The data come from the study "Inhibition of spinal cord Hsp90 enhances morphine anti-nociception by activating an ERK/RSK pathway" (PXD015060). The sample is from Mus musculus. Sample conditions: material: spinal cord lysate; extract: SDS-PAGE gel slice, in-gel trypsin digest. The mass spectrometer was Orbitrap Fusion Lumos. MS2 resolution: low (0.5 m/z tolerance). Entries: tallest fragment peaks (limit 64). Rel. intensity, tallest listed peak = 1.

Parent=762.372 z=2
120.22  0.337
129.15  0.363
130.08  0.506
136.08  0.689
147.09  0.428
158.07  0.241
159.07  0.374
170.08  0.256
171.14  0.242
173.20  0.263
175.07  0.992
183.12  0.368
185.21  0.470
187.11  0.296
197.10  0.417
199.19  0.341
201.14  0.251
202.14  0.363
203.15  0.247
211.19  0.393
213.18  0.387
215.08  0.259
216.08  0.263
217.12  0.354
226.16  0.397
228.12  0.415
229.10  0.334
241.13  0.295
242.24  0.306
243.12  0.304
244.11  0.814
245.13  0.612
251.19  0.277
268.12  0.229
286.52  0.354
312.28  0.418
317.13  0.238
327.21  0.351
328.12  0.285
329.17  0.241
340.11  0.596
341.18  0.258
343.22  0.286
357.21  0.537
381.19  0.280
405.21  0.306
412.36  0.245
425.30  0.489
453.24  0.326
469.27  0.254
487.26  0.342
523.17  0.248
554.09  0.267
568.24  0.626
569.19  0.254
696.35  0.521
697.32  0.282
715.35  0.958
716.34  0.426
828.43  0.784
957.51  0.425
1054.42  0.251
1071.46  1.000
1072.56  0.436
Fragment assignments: 175.07: y1+; 405.21: y3+; 568.24: y4+; 715.35: y5+; 828.43: y6+; 957.51: y7+; 1071.46: y8+; 241.13: b2+; 340.11: b3+; 453.24: b4+; 696.35: b6+; 158.07: y1-NH3+; 1054.42: y8-NH3+; 213.18: a2+; 312.28: a3+; 120.22: imm(F); 136.08: imm(Y); 569.19: y4+ M+1; 716.34: y5+ M+1; 1072.56: y8+ M+1
Possible identities:
#1 [-17.0265]-QEVINELFYTER (0.99)
Modifications: ammonia loss on the N-terminus; Matched intensity: 40%; Bonds covered: 9 of 11; Protein match: Rho guanine nucleotide exchange factor 12 (Arhgef12, Q8R4H2); Location: 789-800; Measured neutral mass: 1522.729 Da